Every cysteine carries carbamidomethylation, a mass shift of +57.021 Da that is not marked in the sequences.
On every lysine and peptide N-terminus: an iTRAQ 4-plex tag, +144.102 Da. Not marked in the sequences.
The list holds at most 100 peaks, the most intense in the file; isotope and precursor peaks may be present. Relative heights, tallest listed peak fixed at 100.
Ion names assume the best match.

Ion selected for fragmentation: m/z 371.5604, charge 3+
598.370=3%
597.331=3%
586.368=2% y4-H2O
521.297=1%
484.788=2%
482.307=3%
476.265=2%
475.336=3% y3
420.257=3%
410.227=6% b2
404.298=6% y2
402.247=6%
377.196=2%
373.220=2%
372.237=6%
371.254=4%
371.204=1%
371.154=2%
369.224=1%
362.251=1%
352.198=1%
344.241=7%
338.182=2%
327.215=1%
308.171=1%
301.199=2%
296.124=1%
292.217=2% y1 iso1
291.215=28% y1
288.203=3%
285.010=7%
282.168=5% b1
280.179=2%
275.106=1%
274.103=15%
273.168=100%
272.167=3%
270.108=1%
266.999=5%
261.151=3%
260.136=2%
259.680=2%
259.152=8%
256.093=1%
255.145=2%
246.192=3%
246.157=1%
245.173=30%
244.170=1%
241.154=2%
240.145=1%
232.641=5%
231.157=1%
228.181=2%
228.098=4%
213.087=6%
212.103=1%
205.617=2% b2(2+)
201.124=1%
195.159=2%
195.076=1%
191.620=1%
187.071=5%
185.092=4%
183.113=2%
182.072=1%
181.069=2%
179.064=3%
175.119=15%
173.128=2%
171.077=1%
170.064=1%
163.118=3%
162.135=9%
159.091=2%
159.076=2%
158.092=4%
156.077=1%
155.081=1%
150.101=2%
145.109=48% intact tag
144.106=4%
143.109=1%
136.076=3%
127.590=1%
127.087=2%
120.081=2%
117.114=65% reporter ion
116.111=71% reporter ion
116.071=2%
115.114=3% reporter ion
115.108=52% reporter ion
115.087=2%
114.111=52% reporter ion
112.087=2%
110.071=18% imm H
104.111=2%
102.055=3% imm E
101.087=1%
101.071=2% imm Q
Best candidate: HQVEALK
How sure: confident
Chemical formula: C44[13C]6H85N13[15N]2O13 | Precursor error: +0.0 ppm | Bonds covered: 5 of 6 | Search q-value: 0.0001 | Neutral mass: 1111.659 Da | Order not shown by the fragments: V3-E4

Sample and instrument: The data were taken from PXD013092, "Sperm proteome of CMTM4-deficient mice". Sample origin: Mus musculus. Conditions of this sample: material: sperm; itraq mix: Cmtm4 knockout and wild type. Digestion of the proteins employed trypsin. Acquisition was done on Q Exactive.